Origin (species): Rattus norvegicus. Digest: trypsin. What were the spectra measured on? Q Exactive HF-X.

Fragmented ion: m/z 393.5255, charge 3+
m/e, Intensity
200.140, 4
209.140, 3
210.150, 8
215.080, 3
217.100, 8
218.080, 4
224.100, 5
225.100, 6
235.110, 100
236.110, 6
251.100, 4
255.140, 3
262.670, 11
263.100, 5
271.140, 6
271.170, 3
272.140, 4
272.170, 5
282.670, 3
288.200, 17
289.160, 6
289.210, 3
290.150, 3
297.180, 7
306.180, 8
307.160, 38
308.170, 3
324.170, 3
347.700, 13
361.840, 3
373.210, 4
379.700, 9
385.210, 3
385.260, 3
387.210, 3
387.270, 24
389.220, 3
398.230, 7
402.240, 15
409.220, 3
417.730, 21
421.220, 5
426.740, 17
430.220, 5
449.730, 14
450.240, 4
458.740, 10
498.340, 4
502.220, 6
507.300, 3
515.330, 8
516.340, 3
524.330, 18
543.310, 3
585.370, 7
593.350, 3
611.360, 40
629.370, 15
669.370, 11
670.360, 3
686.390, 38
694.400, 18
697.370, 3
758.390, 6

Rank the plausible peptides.
DFGTM[+15.9949]SHVIR - 99%

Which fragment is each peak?
288.200 [y2], 387.270 [y3], 524.330 [y4], 262.670 [y4 2+], 611.360 [y5], 306.180 [y5 2+], 758.390 [y6], 379.700 [y6 2+], 430.220 [y7 2+], 458.740 [y8 2+], 263.100 [b2], 271.170 [y2-NH3], 507.300 [y4-NH3], 593.350 [y5-H2O], 297.180 [y5-H2O 2+], 694.400 [y6-CH4SO], 347.700 [y6-CH4SO 2+], 421.220 [y7-H2O 2+], 449.730 [y8-H2O 2+], 235.110 [a2]

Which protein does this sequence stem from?
proton-translocating NAD(P)(+) transhydrogenase (Nnt, A0A8I6A0P0), residues 470 to 479.

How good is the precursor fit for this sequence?
Calculated m/z: 393.5256; error: -0.3 ppm.

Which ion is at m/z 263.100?
The peak at m/z 263.100 is b2: the first 2 residues (DF), charge 1+.